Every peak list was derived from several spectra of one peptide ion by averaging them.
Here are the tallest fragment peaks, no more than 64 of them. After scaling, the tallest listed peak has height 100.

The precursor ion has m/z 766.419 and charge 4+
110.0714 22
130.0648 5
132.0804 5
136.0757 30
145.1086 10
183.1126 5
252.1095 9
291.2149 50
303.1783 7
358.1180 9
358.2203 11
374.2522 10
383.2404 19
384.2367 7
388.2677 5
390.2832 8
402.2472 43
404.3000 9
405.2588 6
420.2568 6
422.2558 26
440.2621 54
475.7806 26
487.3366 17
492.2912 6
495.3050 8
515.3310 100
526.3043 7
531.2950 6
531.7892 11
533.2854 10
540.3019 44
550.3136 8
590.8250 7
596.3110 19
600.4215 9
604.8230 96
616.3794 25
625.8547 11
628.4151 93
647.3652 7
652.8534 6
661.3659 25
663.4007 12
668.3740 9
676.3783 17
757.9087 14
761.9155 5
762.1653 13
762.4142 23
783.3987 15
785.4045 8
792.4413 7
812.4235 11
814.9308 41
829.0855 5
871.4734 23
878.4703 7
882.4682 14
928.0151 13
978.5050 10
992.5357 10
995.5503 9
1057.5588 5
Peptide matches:
* (+144.10)-GTVLLHNAEELINYTK(+144.10)GEELQMK(+144.10)	firm
Modified residues: an iTRAQ 4-plex tag on the N-terminus, an iTRAQ 4-plex tag on K16 and an iTRAQ 4-plex tag on K23
Formula: C127[13C]9H224N33[15N]3O41S
Explained intensity: 83%
Matched peaks:
110.0714 22 immonium H
130.0648 5 ?
132.0804 5 ?
136.0757 30 immonium Y
145.1086 10 cleaved tag
183.1126 5 ?
252.1095 9 internal-HN
291.2149 50 y1
303.1783 7 b2
358.1180 9 ?
358.2203 11 ?
374.2522 10 a3
383.2404 19 b6^2+
384.2367 7 b3-H2O
388.2677 5 ?
390.2832 8 ?
402.2472 43 b3
404.3000 9 ?
405.2588 6 ?
420.2568 6 ?
422.2558 26 y2
440.2621 54 b7^2+
475.7806 26 b8^2+
487.3366 17 a4
492.2912 6 ?
495.3050 8 ?
515.3310 100 b4
526.3043 7 ?
531.2950 6 b9-H2O^2+
531.7892 11 b9-NH3^2+
533.2854 10 y3-NH3
540.3019 44 b9^2+
550.3136 8 y3
590.8250 7 ?
596.3110 19 b10-NH3^2+
600.4215 9 a5
604.8230 96 b10^2+
616.3794 25 ?
625.8547 11 y8^2+
628.4151 93 b5
647.3652 7 ?
652.8534 6 b11-NH3^2+
661.3659 25 b11^2+
663.4007 12 y4
668.3740 9 ?
676.3783 17 y9^2+
757.9087 14 y10^2+
761.9155 5 parent-H2O^4+
762.1653 13 parent-NH3^4+
762.4142 23 parent-NH3^4+ M+1
783.3987 15 ?
785.4045 8 ?
792.4413 7 y5
812.4235 11 y18^3+
814.9308 41 y11^2+
829.0855 5 ?
871.4734 23 y12^2+
878.4703 7 ?
882.4682 14 ?
928.0151 13 y13^2+
978.5050 10 y7
992.5357 10 y14^2+
995.5503 9 ?
1057.5588 5 ?

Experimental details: In terms of species, the sample is from Plasmodium falciparum. The spectra were recorded with HCD fragmentation.